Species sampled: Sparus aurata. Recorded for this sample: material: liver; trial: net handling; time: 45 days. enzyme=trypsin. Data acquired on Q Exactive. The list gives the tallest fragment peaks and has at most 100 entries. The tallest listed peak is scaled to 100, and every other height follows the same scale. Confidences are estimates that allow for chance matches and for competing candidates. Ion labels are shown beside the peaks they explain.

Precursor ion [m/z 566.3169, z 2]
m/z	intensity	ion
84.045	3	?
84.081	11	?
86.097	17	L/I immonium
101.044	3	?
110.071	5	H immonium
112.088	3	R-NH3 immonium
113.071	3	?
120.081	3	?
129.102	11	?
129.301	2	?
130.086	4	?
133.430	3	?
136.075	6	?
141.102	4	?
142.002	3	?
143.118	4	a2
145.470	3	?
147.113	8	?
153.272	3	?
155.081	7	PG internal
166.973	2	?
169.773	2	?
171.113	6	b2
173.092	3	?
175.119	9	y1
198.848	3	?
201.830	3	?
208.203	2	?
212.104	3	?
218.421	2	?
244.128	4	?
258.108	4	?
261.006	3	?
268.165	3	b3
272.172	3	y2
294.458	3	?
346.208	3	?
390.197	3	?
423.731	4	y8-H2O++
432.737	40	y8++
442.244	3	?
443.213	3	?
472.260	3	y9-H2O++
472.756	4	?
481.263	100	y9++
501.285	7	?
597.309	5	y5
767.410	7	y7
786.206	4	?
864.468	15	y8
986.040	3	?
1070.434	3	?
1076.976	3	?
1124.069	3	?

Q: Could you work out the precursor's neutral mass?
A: The expression (m/z − 1.00728) × 2 evaluates to 1130.619 Da.

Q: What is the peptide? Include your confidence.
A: VAPPGLSHTPR - 99%

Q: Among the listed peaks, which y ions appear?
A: y1, y2, y5, y7, y8 and y9.